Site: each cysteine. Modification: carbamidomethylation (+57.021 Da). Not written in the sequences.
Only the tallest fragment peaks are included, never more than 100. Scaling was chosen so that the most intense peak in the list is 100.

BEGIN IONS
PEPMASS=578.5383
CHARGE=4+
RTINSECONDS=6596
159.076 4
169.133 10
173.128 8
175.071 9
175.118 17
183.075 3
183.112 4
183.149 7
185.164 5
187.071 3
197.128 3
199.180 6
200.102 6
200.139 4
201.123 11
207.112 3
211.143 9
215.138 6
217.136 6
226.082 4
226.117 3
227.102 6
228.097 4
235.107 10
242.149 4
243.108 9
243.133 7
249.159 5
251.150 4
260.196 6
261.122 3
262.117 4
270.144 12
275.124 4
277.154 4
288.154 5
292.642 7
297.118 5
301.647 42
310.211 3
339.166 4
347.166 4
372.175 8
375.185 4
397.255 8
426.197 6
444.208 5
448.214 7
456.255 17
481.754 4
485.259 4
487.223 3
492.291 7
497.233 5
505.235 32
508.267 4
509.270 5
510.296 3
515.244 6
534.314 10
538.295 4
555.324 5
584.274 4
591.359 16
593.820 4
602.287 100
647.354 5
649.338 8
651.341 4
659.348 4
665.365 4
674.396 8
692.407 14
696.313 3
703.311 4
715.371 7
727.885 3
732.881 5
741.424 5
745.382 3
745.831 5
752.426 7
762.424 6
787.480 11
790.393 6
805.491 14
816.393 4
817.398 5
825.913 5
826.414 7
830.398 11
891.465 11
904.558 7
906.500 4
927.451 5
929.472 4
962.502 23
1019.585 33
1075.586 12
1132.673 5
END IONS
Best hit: SSLSSAQADFNQLAELDHHIK - 0.99
Modifications: none; Molecular formula: C99H155N29O35; Intensity explained: 20%; Bonds covered: 15 of 20; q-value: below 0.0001; From protein: Spectrin alpha chain, non-erythrocytic 1 (SPTAN1, A0A671Y1K4); Location: 2168-2188; Taxon: Sparus aurata; Measured neutral mass: 2310.124 Da; Order not fixed by the main ion series: S5-Q7, N11-Q12, I20-K21
Identified fragments: 962.502 -> y8; 270.144 -> b3-H2O; 1075.586 -> y9; 891.465 -> y7; 534.314 -> y4; 175.071 -> b2; 397.255 -> y3; 649.338 -> y5; 826.414 -> y14²⁺ 13C; 790.393 -> y13²⁺; 762.424 -> y6; 515.244 -> b6-H2O; 260.196 -> y2; 825.913 -> y14²⁺; 817.398 -> y14-NH3²⁺; 288.154 -> b3; 732.881 -> y12²⁺; 444.208 -> b5-H2O; 481.754 -> y8²⁺; 659.348 -> y11²⁺; 538.295 -> y9²⁺; 375.185 -> b4

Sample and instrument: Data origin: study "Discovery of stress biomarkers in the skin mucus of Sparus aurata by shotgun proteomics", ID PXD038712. The sample material stems from Sparus aurata. Protein cleavage by trypsin. Instrument | Q Exactive.